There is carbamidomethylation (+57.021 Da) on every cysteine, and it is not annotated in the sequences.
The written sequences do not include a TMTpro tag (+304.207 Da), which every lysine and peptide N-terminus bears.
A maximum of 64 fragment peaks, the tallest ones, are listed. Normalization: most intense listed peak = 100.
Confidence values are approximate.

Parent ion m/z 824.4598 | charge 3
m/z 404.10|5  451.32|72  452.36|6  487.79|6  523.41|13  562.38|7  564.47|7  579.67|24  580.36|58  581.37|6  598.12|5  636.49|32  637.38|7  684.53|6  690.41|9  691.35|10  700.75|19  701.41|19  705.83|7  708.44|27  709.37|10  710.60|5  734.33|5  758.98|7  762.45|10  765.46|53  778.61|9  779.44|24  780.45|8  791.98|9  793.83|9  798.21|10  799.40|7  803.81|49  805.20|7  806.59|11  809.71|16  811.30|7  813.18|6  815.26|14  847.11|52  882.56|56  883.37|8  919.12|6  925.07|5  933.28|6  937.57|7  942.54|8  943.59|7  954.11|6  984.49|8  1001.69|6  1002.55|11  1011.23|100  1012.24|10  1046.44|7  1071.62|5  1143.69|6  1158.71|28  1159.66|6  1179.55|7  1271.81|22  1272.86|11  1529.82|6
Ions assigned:
451.32: y1
580.36: y2
708.44: y3
779.44: y4
942.54: y5
1071.62: y6
523.41: b8++
1158.71: b9
579.67: b9++
1271.81: b10
636.49: b10++
700.75: b11++
1529.82: b12
765.46: b12++
847.11: b13++
882.56: b14++
1011.23: b16++
562.38: y2-H2O
690.41: y3-H2O
691.35: y3-NH3
762.45: y4-NH3
937.57: b15-H2O++
452.36: y1 13C
581.37: y2 13C
709.37: y3 13C
780.45: y4 13C
1159.66: b9 13C
1272.86: b10 13C
Peptide candidates:
1) VLGGEVDALLEEYAQEK (confidence 99%)
Modifications: only the fixed ones | Theoretical neutral mass: 2470.3452 Da | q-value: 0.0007 | Protein match: RecQ-mediated genome instability protein 1 (RMI1, Q9H9A7) | Organism: Homo sapiens | Residues the ladder does not order: V1-A8

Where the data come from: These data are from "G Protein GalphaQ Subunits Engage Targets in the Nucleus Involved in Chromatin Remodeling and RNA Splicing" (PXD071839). Organism(s): Homo sapiens. The sample: strain: HEK293A; material: cells; extract: streptavidin pulldown of biotinylated proteins; multiplexed conditions: Galphaq(Q209L)-TurboID, Galphaq(wild type)-TurboID, TurboID-CaaX control. The proteins underwent trypsin digestion. Fragmentation was carried out by CID, with Orbitrap Fusion as the instrument. The fragment scans are low resolution (about ±0.5 m/z).